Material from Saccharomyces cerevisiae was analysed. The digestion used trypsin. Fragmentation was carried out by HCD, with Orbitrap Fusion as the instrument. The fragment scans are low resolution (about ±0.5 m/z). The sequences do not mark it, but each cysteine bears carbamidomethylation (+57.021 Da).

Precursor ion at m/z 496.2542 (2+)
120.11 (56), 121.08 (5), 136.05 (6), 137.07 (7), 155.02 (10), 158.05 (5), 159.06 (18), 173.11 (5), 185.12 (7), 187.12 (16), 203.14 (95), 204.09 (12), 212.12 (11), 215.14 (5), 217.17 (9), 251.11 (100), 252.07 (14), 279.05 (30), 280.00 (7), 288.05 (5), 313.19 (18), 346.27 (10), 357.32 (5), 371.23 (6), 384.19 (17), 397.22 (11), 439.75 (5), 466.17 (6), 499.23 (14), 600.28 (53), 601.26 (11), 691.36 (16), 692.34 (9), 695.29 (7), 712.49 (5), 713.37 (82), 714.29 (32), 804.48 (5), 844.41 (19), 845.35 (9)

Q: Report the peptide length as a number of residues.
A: Length: 9 residues.

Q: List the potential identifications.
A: FMITDATGK(+8) - secure

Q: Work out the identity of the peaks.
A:
155.02  y1+
212.12  y2+
313.19  y3+
384.19  y4+
499.23  y5+
600.28  y6+
713.37  y7+
357.32  y7++
844.41  y8+
279.05  b2+
137.07  y1-H2O+
695.29  y7-H2O+
251.11  a2+
601.26  y6+ isotope
714.29  y7+ isotope
845.35  y8+ isotope

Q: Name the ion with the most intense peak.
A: At m/z 251.11: a2+, corresponding to the first 2 residues (FM), charge 1+, minus CO.